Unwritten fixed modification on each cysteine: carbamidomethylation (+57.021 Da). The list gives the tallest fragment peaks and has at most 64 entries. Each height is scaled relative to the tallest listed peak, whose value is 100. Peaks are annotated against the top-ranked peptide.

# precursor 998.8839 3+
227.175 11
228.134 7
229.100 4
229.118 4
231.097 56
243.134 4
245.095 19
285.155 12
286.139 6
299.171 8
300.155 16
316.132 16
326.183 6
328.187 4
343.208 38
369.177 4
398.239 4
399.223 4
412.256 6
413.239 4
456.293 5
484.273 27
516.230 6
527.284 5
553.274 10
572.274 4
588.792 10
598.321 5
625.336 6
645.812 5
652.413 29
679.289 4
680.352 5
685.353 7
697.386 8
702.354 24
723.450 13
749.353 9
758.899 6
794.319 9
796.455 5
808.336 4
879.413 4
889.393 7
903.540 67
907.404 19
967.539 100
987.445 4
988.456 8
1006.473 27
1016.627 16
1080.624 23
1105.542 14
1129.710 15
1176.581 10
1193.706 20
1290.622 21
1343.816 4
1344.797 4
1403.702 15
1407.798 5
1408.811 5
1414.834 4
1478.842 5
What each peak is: 343.208 -> y3 +PAR | 456.293 -> y4 +I | 652.413 -> y6 +PV | 723.450 -> y7 +A | 967.539 -> y9 +PM[Oxidation] | 484.273 -> y9(2+) | 1080.624 -> y10 +I | 1193.706 -> y11 +I | 1407.798 -> y13 +DV | 1478.842 -> y14 +A | 516.230 -> b5 | 679.289 -> b6 +Y | 794.319 -> b7 +D | 907.404 -> b8 +I | 1006.473 -> b9 +V | 1105.542 -> b10 +V | 1176.581 -> b11 +A | 1290.622 -> b12 +N | 1403.702 -> b13 +I | 326.183 -> y3-17 | 903.540 -> y9-64 | 1016.627 -> y10-64 | 1129.710 -> y11-64 | 1414.834 -> y14-64 | 369.177 -> b4-18 | 889.393 -> b8-18 | 988.456 -> b9-18 | 879.413 -> a8 | 227.175 -> int IL | 228.134 -> int NI | 229.118 -> int DI | 231.097 -> int TE | 245.095 -> int PM[Oxidation] | 285.155 -> int VAN | 286.139 -> int ADV | 299.171 -> int ANI | 300.155 -> int LAD | 316.132 -> int PM[Oxidation]A | 328.187 -> int DIV | 398.239 -> int VANI | 399.223 -> int LADV | 412.256 -> int ANIL | 413.239 -> int ILAD | 625.336 -> int PM[Oxidation]APVI | 1408.811 -> y13 isotope
Possible peptides:
* VGTEEYDIVVANILADVIIPM[Oxidation]APVIPAR (high)
Modifications: oxidation on M21
Chemical formula: C136H224N32O41S
Calculated monoisotopic mass: 2993.6147 Da
Error: +5.0 ppm
Backbone bonds with an ion: 18 of 27
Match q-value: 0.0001
Protein's organism: Roseburia intestinalis
Neutral mass: 2993.630 Da

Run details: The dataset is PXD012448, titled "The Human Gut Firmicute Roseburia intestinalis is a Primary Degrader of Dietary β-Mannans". Sample source (organism): Roseburia intestinalis L1-82. Recorded for this sample: strain: L1-82; genome: PRJNA30005; medium: YCFA with 0.5% glucose; time: mid-exponential phase. For digestion, trypsin was used. Spectra were recorded on Q Exactive using HCD fragmentation.